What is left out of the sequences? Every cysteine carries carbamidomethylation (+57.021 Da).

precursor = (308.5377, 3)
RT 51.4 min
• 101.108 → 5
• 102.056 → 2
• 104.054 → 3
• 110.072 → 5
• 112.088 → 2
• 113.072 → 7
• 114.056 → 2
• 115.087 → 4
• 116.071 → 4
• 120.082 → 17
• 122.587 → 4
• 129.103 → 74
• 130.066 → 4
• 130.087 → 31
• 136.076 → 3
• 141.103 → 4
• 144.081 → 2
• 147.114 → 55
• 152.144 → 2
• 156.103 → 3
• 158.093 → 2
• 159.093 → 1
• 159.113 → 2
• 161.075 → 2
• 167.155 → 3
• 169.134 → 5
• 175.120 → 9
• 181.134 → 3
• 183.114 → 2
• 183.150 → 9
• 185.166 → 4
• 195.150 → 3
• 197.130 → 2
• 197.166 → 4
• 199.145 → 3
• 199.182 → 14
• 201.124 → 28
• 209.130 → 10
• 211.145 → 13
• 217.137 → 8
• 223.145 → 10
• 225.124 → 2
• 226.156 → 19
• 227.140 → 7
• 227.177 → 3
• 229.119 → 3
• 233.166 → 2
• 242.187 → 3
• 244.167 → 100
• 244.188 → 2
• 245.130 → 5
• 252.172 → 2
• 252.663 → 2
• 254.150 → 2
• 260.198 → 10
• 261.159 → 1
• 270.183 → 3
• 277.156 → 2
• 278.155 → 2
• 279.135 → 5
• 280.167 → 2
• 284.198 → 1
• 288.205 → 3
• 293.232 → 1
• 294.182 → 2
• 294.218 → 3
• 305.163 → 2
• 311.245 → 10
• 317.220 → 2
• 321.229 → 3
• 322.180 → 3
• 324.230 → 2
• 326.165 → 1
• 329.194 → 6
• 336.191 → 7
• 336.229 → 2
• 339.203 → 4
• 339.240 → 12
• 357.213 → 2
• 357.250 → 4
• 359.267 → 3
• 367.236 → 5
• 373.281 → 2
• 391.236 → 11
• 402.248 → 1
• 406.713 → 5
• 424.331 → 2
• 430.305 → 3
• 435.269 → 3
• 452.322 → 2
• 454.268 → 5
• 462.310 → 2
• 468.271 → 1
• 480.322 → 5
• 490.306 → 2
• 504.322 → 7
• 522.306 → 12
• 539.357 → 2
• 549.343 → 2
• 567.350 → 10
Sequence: DIKPLIPK
Probability: 0.99
Competing matches: none close
Molecular formula: C44H78N10O11
Calculated mass: 922.5852 Da
Organism: Candida albicans
Observed mass: 922.591 Da
Fragment annotation: y2 (244.167) | y1-H2O (129.103) | y1 (147.114) | y1-NH3 (130.087) | a2 (201.124) | y2-H2O (226.156) | y3-H2O (339.240) | b5 (567.350) | y2-NH3 (227.140) | Imm-K (101.108) | b4 (454.268) | y2++ (122.587) | y3 (357.250) | b3-H2O (339.203) | b2 (229.119) | a5 (539.357) | b5-H2O (549.343) | int(PLI) (324.230) | b3 (357.213) | y4-H2O (452.322) | y5++ (284.198)

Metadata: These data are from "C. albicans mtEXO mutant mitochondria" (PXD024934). The sample is from Candida albicans. The sample: material: isolated mitochondria; extract: FASP trypsin digest. Digestion protease: trypsin. Instrument used: LTQ Orbitrap Elite. Fragmentation used: HCD.